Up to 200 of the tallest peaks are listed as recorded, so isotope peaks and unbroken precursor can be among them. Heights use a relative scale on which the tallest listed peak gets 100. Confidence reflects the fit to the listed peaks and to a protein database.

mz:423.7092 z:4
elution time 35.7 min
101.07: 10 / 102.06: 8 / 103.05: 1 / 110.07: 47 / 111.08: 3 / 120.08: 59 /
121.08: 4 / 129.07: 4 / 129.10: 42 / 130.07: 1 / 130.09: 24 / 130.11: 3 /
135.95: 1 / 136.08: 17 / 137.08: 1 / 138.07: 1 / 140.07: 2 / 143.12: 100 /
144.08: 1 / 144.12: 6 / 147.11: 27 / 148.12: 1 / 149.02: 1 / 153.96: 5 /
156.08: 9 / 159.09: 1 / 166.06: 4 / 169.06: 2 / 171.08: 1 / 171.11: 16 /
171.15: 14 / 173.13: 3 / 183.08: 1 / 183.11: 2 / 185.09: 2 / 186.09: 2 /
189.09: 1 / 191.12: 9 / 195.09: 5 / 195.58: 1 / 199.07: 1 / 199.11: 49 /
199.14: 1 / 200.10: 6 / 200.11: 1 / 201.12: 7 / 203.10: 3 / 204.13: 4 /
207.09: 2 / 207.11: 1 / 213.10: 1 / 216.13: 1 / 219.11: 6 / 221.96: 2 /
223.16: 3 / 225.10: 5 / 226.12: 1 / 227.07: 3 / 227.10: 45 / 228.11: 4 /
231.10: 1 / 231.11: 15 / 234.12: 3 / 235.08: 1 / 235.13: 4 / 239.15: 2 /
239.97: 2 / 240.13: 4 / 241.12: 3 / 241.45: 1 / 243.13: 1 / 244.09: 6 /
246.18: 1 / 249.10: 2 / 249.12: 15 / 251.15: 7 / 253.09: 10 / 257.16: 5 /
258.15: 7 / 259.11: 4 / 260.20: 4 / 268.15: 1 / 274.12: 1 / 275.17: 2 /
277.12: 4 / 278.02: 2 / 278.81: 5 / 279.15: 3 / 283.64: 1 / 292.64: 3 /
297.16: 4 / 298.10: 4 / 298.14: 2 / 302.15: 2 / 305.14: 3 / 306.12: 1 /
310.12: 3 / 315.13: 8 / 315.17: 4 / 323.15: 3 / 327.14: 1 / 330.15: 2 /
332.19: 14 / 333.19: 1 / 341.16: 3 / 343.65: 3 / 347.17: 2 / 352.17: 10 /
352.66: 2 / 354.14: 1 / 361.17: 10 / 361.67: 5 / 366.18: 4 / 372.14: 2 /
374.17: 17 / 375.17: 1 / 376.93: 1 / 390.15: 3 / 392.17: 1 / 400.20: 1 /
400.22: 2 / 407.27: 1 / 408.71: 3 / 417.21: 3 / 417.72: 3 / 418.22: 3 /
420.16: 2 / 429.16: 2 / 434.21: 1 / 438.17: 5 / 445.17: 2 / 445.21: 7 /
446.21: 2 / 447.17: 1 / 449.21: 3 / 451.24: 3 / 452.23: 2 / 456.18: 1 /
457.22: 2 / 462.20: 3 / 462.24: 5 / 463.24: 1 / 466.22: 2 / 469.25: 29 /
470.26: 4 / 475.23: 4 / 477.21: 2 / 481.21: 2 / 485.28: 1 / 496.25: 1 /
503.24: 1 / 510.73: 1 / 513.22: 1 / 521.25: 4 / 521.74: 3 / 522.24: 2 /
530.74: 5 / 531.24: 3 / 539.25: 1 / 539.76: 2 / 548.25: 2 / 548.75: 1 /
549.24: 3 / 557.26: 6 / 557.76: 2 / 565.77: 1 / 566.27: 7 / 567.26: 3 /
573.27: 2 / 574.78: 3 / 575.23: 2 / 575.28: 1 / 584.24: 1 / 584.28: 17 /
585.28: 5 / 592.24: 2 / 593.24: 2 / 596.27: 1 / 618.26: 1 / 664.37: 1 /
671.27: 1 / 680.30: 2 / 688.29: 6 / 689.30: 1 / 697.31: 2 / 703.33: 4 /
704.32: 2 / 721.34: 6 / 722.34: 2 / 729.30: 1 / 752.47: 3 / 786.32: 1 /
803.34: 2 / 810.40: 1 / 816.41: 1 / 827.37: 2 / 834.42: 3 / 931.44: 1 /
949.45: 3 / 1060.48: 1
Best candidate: GLPEFAQDLHN[Deamidated]HGQK
Estimated confidence: 99%
Other candidates: none in contention
Molecular formula: C74H110N22O24
Precursor error: +0.8 ppm
Backbone bonds with an ion: 11 of 14
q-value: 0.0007
Protein: Sucrase-isomaltase, intestinal (Sis, F8VQM5)
Protein's organism: Mus musculus
Observed mass: 1690.808 Da
Explained peaks: 143.12 (a2), 120.08 (immonium F), 199.11 (internal PE-CO), 110.07 (immonium H), 227.10 (internal PE), 129.10 (y1-H2O), 469.25 (y4), 147.11 (y1), 130.09 (y1-NH3), 584.28 (y5), 374.17 (internal PEF), 171.11 (b2), 249.12 (internal EF-CO), 332.19 (y3), 101.07 (immonium Q), 361.17 (y6++), 253.09 (internal HN[Deamidated]), 191.12 (internal FA-CO), 102.06 (immonium E), 315.13 (internal AQD), 445.21 (internal PEFA), 258.15 (y2-NH3), 251.15 (internal LH), 566.27 (y10-NH3++), 219.11 (internal FA), 721.34 (y6), 688.29 (internal PEFAQD), 244.09 (internal QD), 144.12 (a2 isotope), 200.10 (internal AQ), 530.74 (y9-NH3++), 225.10 (internal HN[Deamidated]-CO), 257.16 (y2-H2O), 438.17 (internal N[Deamidated]HGQ), 585.28 (y5 isotope), 278.81 (y7+++), 195.09 (internal HG), 361.67 (y6++ isotope), 228.11 (internal PE isotope), 235.13 (y4++), 259.11 (internal EF-H2O), 315.17 (y3-NH3), 470.26 (y4 isotope), 121.08 (immonium F isotope), 475.23 (y8++), 366.18 (internal DLH), 277.12 (internal EF), 451.24 (y4-H2O), 390.15 (internal HN[Deamidated]H), 462.20 (internal FAQD), 279.15 (y7+++ isotope), 223.16 (internal LH-CO), 323.15 (internal HGQ), 949.45 (y8), 417.72 (y7++), 531.24 (y9-NH3++ isotope), 418.22 (y7++ isotope), 292.64 (y5++), 834.42 (y7), 310.12 (internal N[Deamidated]HG), 111.08 (immonium H isotope), 130.11 (y1-H2O isotope), 567.26 (y5-NH3), 241.12 (y6+++), 574.78 (y10++), 352.66 (y6-NH3++), 275.17 (y2), 466.22 (y8-H2O++), 347.17 (internal FAQ), 481.21 (internal DLHN[Deamidated]), 722.34 (y6 isotope), 452.23 (y4-NH3), 573.27 (internal PEFAQ), 446.21 (internal PEFA isotope), 200.11 (internal PE-CO isotope), 375.17 (internal PEF isotope), 575.28 (y10++ isotope), 333.19 (y3 isotope), 931.44 (y8-H2O), 503.24 (internal LHN[Deamidated]H), 565.77 (y10-H2O++), 241.45 (y6+++ isotope), 148.12 (y1 isotope), 447.17 (internal HN[Deamidated]HG), 539.25 (y9++), 1060.48 (y9-NH3), 689.30 (internal PEFAQD isotope)

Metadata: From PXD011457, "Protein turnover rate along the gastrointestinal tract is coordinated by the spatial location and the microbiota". Species: Mus musculus. Experimental condition: fraction: SAX fraction pH 3. Proteins were subjected to digestion with trypsin. MS/MS fragmentation: HCD.